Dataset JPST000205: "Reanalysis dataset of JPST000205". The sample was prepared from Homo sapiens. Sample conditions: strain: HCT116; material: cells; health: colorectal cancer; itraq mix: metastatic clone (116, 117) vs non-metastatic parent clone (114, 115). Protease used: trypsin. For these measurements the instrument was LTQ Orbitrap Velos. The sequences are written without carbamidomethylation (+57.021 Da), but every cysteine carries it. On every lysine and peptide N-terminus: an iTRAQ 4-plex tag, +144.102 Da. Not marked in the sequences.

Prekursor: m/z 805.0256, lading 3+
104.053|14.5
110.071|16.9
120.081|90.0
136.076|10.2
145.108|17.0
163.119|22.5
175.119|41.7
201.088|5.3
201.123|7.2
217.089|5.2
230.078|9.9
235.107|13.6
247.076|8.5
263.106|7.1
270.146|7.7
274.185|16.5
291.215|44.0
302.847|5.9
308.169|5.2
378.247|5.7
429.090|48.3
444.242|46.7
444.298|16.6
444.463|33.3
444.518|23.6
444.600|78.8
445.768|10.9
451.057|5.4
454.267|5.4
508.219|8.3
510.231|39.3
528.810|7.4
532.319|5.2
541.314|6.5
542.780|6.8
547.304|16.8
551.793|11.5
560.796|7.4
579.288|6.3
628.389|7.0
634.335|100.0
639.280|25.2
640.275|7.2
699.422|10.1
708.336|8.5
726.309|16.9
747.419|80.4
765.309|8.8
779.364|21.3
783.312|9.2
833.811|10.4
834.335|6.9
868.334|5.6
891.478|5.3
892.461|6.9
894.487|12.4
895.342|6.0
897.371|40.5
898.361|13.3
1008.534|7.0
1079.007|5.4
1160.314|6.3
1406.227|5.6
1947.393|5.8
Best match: YSDESGNMDFDNFISCLVR 99%
Modified residues: only the fixed ones; Share of listed intensity explained: 53%; Backbone bonds with an ion: 12 of 18; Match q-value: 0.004; Taxon: Homo sapiens; Observed mass: 2412.055 Da; Residues the ladder does not order: S2-D3, G6-N7, M8-D11, C16-L17
Annotated peaks: y1 at 175.119; y2 at 274.185; y4 at 547.304; y5 at 634.335; y6 at 747.419; y7 at 894.487; y8 at 1008.534; b1 at 308.169; b3 at 510.231; b4 at 639.280; b5 at 726.309; b7 at 897.371; b6-H2O at 765.309; int. IS at 201.123; int. DN at 230.078; int. DF-CO at 235.107; int. MD at 247.076; int. DF at 263.106; int. FISC at 508.219; imm. M at 104.053; imm. F at 120.081; imm. Y at 136.076; cleaved tag at 145.108; b4 M+1 at 640.275; b7 M+1 at 898.361